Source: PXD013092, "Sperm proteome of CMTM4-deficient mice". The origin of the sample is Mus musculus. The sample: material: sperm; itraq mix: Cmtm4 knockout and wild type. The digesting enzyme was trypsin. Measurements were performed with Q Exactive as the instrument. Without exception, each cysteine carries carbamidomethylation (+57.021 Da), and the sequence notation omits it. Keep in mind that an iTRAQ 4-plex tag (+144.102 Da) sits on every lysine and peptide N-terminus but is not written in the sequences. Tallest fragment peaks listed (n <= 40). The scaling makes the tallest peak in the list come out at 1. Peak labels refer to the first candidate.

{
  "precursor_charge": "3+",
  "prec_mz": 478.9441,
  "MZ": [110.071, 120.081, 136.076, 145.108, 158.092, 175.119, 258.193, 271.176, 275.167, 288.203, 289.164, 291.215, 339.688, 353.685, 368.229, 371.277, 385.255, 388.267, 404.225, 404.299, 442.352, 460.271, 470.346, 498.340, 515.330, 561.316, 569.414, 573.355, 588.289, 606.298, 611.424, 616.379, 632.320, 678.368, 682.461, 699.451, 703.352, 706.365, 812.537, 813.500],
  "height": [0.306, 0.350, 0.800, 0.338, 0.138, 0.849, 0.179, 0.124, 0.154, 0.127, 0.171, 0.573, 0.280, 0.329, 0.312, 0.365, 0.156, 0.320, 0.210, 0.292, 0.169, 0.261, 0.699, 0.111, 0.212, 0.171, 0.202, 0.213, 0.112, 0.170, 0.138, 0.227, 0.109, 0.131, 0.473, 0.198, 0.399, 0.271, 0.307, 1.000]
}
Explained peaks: 175.119 [y1 +R] | 288.203 [y2 +I] | 515.330 [y4 +NL] | 616.379 [y5 +T] | 289.164 [b3(2+) +RFE] | 706.365 [b4 +E] | 353.685 [b4(2+)] | 158.092 [y1-NH3] | 271.176 [y2-NH3] | 678.368 [a4] | 120.081 [imm(F)] | 145.108 [cleaved tag]
Match: RFEELTNLIR
P(correct): 0.99
Runners-up: none
Modified residues: only the fixed ones; Molecular formula: C61[13C]3H107N18[15N]O18; Error: -0.5 ppm; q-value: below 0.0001; Source protein: Eukaryotic translation initiation factor 3 subunit C (Eif3c, Q8R1B4); Protein's organism: Mus musculus; Stretches of unproven order: R1-E3, N7-L8